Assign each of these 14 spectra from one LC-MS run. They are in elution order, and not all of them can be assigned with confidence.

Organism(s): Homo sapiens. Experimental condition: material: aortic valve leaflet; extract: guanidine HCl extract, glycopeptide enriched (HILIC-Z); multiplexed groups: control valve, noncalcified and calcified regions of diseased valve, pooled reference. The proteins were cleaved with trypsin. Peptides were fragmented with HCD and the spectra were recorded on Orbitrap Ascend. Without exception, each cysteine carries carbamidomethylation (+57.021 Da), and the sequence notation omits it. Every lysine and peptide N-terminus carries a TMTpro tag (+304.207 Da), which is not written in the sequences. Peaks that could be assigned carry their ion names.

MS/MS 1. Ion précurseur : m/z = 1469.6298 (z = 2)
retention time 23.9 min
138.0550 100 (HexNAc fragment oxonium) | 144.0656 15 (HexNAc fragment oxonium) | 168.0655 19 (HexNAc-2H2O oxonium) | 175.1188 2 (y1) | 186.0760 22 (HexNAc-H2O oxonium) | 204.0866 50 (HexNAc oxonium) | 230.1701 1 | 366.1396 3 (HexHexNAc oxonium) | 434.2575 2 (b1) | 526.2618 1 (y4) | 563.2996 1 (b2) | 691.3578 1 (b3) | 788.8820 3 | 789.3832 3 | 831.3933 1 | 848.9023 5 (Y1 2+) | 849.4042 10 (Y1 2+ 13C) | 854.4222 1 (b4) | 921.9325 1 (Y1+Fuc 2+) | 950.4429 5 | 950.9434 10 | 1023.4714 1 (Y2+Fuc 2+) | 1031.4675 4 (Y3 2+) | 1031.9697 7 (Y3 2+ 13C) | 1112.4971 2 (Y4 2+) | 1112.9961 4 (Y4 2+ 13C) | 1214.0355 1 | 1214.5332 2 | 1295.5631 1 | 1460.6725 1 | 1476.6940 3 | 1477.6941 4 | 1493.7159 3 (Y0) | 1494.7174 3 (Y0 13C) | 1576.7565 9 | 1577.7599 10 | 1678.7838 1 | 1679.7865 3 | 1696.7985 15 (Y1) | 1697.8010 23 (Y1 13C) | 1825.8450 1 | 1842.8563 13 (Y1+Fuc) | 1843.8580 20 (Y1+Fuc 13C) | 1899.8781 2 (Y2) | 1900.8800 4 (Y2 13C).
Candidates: {"EEQYN(+1444.53)STYR": "probable"}
Mass error: -0.2 ppm
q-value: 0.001
Observed mass: 2937.245 Da

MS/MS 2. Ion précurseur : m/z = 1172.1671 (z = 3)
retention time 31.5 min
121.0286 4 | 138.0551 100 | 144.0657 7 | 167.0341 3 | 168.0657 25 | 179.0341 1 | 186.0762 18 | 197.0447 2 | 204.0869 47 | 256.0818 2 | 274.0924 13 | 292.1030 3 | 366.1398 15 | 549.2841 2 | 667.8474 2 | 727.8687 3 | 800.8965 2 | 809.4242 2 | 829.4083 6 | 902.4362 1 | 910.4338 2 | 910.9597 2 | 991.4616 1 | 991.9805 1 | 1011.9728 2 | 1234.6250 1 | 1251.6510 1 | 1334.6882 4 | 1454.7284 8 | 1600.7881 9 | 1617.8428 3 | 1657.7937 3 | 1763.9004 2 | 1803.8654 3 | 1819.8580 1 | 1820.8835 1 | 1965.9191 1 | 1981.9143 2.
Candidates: unassigned
Observed mass: 3513.479 Da

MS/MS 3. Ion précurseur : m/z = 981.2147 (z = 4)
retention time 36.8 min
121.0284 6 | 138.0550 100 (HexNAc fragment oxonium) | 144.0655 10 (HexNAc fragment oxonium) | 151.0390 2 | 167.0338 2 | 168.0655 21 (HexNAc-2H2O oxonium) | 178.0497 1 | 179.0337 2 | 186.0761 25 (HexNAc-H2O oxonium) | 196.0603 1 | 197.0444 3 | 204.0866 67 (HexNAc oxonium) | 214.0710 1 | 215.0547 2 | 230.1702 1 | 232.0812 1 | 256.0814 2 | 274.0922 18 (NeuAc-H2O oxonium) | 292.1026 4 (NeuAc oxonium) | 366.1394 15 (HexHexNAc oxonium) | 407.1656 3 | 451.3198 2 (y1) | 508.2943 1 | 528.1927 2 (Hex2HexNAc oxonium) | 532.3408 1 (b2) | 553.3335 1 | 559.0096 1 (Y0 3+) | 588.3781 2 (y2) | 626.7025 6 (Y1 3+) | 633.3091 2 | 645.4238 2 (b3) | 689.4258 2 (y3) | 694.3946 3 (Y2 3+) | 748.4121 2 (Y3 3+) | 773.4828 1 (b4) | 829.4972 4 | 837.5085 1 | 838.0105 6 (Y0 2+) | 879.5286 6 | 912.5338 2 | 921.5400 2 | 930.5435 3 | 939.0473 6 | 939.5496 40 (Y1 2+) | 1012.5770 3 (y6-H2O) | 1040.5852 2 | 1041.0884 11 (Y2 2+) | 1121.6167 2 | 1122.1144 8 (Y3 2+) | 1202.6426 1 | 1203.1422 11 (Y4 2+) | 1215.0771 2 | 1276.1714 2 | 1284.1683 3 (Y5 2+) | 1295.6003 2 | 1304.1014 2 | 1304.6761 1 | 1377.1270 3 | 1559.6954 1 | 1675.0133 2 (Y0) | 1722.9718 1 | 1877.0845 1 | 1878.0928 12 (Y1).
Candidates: {"QVIQNVTHK plus an N-glycan near 2247 Da; its composition is open": "probable"}
Observed mass: 3920.830 Da

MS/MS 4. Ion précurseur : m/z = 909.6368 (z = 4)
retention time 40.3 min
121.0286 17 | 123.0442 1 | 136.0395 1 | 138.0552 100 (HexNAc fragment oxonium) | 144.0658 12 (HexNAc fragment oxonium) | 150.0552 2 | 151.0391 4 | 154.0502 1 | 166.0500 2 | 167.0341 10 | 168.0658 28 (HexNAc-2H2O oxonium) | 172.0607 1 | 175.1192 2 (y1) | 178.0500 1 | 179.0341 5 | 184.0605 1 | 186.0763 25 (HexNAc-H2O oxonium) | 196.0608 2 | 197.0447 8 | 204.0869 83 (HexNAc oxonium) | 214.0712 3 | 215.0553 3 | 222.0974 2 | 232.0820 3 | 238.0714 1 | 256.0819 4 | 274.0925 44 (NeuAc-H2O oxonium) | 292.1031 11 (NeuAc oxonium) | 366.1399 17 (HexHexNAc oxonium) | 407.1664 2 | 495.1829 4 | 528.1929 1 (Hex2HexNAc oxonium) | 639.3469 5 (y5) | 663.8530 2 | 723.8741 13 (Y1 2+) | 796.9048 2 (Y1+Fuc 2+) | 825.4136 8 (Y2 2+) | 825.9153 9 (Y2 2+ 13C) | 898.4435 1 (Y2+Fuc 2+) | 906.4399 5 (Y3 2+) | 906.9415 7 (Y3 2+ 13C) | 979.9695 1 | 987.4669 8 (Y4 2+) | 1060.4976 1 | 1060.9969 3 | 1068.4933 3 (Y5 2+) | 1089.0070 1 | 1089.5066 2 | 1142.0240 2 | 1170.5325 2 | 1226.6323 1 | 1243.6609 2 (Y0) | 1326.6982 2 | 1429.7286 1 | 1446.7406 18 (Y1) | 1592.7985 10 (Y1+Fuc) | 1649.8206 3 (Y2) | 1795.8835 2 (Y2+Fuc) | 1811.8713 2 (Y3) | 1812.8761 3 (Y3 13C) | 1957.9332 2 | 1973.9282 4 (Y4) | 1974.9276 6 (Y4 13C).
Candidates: {"AN(+2391.86)DTSYIR": "probable"}
Mass error: +2.3 ppm
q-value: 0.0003
Observed mass: 3634.518 Da

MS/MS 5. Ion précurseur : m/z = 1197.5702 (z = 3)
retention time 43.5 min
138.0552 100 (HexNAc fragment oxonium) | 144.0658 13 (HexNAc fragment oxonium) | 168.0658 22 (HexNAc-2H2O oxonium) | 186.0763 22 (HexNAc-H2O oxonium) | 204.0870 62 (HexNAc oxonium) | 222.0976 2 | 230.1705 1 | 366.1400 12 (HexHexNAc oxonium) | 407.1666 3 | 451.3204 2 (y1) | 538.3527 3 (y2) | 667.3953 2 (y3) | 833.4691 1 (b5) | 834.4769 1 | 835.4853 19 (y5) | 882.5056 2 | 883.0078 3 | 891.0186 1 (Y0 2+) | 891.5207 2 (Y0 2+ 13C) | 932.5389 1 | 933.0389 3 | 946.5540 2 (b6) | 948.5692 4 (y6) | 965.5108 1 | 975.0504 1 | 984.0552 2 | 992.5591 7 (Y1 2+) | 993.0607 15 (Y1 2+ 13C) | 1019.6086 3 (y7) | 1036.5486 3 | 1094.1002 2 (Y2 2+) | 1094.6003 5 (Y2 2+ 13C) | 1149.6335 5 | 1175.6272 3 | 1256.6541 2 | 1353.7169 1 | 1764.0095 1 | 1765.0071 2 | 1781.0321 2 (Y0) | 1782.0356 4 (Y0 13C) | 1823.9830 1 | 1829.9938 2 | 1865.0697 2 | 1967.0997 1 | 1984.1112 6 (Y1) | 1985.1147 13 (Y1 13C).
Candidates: {"NETLALPAESK carrying about 1810 Da of N-glycan of unsettled composition": "probable"}
Observed mass: 3589.689 Da

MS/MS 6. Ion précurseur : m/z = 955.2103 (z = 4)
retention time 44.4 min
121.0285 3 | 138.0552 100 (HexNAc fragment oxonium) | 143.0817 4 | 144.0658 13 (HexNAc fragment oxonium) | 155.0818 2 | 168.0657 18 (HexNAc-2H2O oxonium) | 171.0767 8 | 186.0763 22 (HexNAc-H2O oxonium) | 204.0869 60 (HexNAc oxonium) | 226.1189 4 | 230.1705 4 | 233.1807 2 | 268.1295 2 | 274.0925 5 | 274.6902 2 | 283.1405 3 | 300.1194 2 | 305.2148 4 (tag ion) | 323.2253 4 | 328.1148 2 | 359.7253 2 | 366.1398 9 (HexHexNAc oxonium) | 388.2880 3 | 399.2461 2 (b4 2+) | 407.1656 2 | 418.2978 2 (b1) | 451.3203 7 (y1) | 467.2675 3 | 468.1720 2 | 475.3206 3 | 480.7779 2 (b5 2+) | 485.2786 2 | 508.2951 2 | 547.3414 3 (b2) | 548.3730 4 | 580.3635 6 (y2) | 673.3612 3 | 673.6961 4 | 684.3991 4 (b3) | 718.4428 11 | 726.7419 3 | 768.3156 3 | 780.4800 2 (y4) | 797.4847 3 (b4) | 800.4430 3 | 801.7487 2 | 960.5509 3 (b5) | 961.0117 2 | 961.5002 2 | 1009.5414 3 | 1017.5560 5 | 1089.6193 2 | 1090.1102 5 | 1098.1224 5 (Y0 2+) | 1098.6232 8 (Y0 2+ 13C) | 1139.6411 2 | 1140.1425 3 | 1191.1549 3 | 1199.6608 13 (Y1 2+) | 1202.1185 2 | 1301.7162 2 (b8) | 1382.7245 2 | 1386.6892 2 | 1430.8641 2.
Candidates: {"LEHLYLNNNSIEK, glycosylated (about 1623 Da of glycan, composition uncertain)": "probable"}
Observed mass: 3816.812 Da

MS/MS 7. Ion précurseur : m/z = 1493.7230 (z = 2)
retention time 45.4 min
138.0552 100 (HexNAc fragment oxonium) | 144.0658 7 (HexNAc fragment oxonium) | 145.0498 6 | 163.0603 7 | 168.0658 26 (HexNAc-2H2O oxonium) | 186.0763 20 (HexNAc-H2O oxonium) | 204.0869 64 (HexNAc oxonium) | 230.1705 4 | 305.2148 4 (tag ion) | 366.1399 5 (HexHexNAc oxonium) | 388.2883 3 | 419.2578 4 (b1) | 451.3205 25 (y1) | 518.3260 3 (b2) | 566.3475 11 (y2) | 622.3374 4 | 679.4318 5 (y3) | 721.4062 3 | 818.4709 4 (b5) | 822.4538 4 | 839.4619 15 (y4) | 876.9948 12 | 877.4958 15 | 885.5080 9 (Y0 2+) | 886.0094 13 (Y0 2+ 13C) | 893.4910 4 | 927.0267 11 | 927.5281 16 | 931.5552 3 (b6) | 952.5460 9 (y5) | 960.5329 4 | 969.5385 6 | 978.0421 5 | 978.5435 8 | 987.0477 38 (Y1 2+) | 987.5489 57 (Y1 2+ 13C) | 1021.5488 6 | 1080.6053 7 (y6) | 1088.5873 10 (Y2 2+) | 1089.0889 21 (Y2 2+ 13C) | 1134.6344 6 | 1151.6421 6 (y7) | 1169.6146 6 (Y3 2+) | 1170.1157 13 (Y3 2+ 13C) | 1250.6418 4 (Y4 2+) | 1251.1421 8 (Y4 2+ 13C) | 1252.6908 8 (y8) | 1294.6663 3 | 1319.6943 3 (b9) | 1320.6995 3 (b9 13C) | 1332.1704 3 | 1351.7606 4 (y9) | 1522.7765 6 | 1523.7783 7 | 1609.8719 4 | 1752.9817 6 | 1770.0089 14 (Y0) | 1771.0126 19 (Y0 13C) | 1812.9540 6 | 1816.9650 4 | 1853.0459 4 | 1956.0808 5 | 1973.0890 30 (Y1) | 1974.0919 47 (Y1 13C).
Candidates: {"N(+1216.42)VTAQICIDK": "probable"}
Mass error: +2.8 ppm
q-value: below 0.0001
Observed mass: 2985.431 Da

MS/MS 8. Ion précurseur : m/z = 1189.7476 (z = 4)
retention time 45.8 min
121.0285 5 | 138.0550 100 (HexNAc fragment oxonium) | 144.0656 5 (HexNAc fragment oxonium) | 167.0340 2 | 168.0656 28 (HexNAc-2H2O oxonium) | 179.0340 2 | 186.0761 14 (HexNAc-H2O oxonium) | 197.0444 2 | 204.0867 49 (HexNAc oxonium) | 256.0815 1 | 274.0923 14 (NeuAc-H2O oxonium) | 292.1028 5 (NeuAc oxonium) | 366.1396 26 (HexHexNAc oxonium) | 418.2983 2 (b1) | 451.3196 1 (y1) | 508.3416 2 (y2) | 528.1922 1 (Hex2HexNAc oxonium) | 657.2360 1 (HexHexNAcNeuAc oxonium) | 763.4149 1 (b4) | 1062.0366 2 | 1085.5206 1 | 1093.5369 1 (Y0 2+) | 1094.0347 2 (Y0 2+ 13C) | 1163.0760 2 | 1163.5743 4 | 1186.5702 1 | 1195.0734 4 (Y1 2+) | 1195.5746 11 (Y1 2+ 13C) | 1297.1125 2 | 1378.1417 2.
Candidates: {"ISEEN(+2569.90)ETTCYM(+15.99)GK": "probable"}
Mass error: +0.8 ppm
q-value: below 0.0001
Observed mass: 4754.961 Da

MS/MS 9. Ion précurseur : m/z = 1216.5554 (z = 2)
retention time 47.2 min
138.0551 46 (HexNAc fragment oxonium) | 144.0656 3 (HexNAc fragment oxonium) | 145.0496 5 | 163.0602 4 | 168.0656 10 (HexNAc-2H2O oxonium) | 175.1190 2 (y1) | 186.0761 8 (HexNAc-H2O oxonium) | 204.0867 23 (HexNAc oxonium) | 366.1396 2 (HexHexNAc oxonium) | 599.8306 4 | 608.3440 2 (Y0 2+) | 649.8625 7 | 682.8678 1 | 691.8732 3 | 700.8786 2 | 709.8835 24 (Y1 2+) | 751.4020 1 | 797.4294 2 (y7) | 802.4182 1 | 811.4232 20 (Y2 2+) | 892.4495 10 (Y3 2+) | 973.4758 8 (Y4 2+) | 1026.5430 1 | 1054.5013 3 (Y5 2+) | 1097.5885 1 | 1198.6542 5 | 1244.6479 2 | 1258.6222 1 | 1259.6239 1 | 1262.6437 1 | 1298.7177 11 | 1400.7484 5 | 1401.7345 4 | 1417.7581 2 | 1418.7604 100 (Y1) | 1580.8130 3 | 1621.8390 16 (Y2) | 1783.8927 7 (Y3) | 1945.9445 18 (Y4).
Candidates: {"N(+1216.42)GSLFAFR": "probable"}
Mass error: +0.1 ppm
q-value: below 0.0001
Observed mass: 2431.096 Da

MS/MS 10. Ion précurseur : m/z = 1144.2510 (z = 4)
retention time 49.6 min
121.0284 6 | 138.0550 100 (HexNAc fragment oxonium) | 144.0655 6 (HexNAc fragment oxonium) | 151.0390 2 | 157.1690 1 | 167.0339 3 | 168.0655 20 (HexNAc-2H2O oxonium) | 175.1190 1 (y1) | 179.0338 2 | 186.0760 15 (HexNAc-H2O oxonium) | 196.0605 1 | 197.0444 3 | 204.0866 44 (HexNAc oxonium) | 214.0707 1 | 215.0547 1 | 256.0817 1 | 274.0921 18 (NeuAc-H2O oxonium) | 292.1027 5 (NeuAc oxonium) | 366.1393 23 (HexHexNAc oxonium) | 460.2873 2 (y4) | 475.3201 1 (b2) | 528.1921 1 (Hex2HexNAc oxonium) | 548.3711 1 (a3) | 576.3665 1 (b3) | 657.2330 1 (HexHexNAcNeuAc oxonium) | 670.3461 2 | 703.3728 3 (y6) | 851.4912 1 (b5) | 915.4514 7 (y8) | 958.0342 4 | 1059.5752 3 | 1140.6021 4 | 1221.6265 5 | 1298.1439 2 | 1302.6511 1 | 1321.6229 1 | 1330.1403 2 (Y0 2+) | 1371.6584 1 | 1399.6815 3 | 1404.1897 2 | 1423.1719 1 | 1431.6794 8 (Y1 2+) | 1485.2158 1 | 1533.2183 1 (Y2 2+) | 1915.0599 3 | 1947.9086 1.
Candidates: {"GLTFQQN(+1913.68)ASSM(+15.99)CVPDQDTAIR selected as M+1": "probable"}
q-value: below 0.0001
Observed mass: 4572.975 Da (M+1 peak)

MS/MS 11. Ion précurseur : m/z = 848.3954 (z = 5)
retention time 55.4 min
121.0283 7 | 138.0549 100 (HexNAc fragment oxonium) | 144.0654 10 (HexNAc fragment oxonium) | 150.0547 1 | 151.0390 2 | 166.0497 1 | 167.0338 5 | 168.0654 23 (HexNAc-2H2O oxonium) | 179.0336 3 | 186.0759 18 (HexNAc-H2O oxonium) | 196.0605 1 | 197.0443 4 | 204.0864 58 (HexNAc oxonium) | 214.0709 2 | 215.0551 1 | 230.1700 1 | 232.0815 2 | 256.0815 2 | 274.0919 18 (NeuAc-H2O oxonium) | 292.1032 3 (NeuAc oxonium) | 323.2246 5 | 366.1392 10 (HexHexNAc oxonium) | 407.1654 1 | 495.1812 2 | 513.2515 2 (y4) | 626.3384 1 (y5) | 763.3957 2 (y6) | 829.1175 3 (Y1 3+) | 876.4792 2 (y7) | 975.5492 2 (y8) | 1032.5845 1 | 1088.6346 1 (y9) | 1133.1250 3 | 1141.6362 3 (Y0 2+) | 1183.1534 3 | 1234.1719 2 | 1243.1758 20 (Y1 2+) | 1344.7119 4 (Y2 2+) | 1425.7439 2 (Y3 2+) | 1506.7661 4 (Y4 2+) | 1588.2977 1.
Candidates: {"NSFN(+1954.70)ISNLLVLHLSHNR selected as M+1": "probable"}
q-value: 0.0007
Observed mass: 4236.941 Da (M+1 peak)

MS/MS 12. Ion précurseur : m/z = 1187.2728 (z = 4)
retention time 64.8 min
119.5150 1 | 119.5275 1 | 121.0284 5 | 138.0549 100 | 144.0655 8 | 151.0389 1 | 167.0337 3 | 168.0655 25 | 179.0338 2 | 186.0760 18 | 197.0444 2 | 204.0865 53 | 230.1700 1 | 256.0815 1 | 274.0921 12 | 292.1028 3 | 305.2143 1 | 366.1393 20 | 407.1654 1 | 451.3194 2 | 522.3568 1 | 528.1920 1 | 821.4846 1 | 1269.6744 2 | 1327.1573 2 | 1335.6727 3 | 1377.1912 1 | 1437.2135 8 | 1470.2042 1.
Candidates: no reliable match
Observed mass: 4745.062 Da

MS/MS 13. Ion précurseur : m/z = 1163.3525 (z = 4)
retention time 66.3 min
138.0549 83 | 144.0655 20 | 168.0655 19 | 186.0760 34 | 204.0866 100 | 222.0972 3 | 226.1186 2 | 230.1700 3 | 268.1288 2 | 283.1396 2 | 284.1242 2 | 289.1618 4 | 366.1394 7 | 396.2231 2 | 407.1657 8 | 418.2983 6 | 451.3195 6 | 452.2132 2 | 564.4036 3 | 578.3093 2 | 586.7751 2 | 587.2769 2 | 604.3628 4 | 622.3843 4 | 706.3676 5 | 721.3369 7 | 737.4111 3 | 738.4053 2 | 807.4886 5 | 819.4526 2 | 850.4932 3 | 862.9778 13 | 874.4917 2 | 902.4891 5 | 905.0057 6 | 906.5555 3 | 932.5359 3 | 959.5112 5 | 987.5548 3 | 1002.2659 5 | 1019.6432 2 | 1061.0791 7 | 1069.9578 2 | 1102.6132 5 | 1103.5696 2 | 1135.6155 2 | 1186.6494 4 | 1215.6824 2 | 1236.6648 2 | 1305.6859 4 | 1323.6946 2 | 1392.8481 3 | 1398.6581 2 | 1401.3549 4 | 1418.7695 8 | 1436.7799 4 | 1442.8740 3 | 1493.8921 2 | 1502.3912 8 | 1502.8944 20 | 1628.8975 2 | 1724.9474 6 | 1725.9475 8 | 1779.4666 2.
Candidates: not identified
Observed mass: 4649.381 Da

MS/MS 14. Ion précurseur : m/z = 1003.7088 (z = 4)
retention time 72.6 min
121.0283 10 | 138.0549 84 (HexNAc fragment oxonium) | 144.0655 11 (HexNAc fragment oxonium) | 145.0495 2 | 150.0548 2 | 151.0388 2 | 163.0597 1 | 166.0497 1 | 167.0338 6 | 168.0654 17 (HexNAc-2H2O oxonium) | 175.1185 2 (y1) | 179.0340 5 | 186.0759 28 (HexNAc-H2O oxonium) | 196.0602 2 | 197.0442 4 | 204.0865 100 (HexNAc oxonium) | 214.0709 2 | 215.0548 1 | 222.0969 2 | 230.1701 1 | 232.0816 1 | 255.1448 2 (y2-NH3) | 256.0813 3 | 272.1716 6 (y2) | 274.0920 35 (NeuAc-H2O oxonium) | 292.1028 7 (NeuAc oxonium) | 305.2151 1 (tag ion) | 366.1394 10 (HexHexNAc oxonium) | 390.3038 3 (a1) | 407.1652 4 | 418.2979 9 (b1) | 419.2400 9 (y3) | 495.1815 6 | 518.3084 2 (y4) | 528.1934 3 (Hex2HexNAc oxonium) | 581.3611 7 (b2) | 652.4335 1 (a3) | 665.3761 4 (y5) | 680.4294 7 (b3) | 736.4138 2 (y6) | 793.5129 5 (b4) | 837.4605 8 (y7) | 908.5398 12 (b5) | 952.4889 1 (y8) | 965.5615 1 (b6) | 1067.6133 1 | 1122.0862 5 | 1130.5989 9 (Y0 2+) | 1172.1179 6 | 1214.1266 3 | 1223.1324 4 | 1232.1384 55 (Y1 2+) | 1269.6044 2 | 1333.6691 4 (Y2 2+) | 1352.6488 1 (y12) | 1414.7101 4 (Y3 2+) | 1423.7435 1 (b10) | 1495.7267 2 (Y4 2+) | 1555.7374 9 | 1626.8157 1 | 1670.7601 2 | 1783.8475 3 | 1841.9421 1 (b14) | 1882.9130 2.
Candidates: {"IYVLDGTQN(+1751.62)DTAFVFPR": "probable"}
Mass error: -1.0 ppm
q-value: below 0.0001
Observed mass: 4010.806 Da